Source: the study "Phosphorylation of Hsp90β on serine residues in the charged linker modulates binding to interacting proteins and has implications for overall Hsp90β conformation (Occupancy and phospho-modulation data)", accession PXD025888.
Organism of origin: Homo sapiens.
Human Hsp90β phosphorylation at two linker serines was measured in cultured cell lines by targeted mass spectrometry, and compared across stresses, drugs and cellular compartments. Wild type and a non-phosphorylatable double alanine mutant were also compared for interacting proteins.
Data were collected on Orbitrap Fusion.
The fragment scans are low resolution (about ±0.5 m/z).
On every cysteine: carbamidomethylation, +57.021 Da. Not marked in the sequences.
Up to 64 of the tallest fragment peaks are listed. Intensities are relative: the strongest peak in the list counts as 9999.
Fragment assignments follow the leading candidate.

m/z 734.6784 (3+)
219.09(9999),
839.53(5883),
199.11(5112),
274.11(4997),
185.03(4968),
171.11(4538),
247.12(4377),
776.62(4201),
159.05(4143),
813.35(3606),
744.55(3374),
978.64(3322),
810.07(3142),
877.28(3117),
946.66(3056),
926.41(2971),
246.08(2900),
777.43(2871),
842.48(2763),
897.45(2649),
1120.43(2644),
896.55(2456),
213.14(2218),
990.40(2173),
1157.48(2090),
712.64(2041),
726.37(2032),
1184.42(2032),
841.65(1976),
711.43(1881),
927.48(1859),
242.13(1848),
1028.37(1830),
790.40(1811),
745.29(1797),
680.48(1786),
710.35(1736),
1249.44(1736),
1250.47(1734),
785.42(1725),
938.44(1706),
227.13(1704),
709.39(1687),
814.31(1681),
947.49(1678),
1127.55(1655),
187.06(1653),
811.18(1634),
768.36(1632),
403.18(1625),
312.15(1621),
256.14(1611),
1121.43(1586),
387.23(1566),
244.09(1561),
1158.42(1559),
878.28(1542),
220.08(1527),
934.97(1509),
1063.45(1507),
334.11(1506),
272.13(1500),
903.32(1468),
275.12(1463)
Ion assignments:
  159.05 immonium W
  185.03 y1
  219.09 a2
  247.12 b2
  256.14 y2
  334.11 b3
  403.18 y3
  785.42 y13^2
  790.40 y6
  877.28 y7
  878.28 y7 M+1
  934.97 y15^2
  978.64 y16^2
  990.40 y8
  1127.55 y9
  1184.42 y10
Shortlist: {"VFSWLQQEGHLSEEEM(+15.99)AR(+10.01)": "confident"}
Precursor error: +2.1 ppm
Observed mass: 2201.013 Da
Residues the ladder does not order: V1-F2, W4-L5, Q6-E8